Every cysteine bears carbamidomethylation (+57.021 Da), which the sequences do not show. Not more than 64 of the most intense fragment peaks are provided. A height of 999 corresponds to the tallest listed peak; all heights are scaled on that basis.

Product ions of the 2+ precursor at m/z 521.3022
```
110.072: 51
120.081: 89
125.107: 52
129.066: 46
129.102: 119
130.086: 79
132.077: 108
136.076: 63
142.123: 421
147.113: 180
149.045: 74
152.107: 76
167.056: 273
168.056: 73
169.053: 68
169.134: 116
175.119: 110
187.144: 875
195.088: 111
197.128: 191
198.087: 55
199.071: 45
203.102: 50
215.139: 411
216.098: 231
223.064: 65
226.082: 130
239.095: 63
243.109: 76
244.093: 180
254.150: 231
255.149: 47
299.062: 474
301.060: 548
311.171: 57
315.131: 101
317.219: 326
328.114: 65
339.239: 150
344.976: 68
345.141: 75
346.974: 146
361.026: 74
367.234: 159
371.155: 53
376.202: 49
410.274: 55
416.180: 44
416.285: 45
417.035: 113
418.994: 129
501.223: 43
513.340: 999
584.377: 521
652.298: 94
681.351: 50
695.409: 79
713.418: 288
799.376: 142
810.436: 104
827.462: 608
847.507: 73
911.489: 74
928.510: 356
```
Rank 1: ITNEAPVGIK
Conf.: 0.99
PTMs: none | Error: +3.1 ppm | Explained intensity: 60% | Bonds covered: 8 of 9 | Neutral mass: 1040.590 Da
Matched peaks: 129.102: y1-H2O+, 130.086: y1-NH3+, 147.113: y1+, 187.144: a2+, 197.128: b2-H2O+, 198.087: int. TN-H2O, 215.139: b2+, 216.098: int. TN, 226.082: int. NE-H2O, 244.093: int. NE, 254.150: int. PVG, 311.171: b3-H2O+, 315.131: int. NEA, 317.219: y3+, 345.141: int. TNE, 367.234: int. PVGI, 416.180: int. TNEA, 416.285: y4+, 513.340: y5+, 584.377: y6+, 695.409: y7-H2O+, 713.418: y7+, 810.436: y8-NH3+, 827.462: y8+, 911.489: y9-NH3+, 928.510: y9+

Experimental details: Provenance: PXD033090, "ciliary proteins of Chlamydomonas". The sample material stems from Chlamydomonas reinhardtii. Sample details: strain: 21gr (CC-1690, mt+); genotype: wild type; material: cilia. enzyme=trypsin. Fragmentation: HCD; instrument: Q Exactive HF.